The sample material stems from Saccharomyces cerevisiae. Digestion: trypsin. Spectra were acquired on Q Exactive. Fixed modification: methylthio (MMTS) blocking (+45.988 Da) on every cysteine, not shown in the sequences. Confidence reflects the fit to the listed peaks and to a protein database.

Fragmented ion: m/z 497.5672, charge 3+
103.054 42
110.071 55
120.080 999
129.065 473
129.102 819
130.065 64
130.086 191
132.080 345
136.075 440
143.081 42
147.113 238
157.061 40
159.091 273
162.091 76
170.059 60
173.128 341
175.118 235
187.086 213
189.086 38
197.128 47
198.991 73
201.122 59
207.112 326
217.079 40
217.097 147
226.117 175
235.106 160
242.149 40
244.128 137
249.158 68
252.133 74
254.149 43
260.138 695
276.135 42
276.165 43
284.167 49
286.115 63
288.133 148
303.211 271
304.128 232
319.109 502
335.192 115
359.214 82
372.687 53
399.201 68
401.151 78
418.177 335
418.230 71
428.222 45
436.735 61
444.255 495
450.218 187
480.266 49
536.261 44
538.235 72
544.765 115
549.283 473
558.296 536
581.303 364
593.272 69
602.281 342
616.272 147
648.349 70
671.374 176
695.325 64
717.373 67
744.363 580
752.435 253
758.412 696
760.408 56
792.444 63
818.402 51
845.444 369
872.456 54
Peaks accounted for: 147.11 is y1; 303.21 is y2; 418.23 is y3; 581.30 is y4; 744.36 is y5; 372.69 is y5²⁺; 872.46 is y6; 436.74 is y6²⁺; 544.77 is y8²⁺; 602.28 is y9²⁺; 695.33 is y10²⁺; 288.13 is b2; 129.10 is y1-H2O; 130.09 is y1-NH3; 428.22 is y6-NH3²⁺; 536.26 is y8-NH3²⁺; 593.27 is y9-H2O²⁺; 260.14 is a2; 136.08 is immonium Y; 159.09 is immonium W
Call: TWDTDKYYDRK - very high
Mods: none | Molecular formula: C67H95N17O22 | Calculated monoisotopic mass: 1489.6838 Da | Mass error: -2.7 ppm | Matched intensity: 34% | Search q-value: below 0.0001 | Observed mass: 1489.680 Da | Order not shown by the fragments: T4-D5